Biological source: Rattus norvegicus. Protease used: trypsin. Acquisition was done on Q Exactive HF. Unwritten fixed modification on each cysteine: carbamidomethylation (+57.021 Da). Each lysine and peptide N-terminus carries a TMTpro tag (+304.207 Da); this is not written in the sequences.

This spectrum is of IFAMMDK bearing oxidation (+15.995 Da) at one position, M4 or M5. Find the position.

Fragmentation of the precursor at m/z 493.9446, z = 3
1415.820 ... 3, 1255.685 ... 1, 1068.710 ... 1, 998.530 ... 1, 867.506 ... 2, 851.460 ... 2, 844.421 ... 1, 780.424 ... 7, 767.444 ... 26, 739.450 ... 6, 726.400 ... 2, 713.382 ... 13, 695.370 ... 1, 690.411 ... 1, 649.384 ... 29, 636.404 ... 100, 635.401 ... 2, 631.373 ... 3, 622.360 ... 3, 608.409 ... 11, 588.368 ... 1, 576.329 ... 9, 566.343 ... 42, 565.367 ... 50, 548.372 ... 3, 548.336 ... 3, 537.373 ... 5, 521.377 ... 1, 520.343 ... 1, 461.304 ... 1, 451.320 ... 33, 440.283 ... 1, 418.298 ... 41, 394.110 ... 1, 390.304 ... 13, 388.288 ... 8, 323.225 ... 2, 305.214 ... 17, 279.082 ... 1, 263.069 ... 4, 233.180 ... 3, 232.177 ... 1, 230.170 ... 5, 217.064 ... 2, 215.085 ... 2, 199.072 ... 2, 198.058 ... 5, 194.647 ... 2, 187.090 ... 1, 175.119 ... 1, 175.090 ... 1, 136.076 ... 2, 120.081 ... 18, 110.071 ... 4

y3 at 713.382 and b4 at 767.444: consistent with M5, not with M4. Site = M5; peptide = IFAMM(ox)DK.

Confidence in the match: 0.99
Marked peaks:
mz,ion
451.32,y1
566.34,y2
713.38,y3
844.42,y4
418.30,b1
565.37,b2
636.40,b3
767.44,b4
548.34,y2-H2O
649.38,y3-CH4SO
695.37,y3-H2O
780.42,y4-CH4SO
851.46,y5-CH4SO
998.53,y6-CH4SO
390.30,a1
537.37,a2
608.41,a3
739.45,a4
263.07,int M(ox)D
279.08,int MM(ox)
394.11,int MM(ox)D
120.08,imm F
305.21,whole tag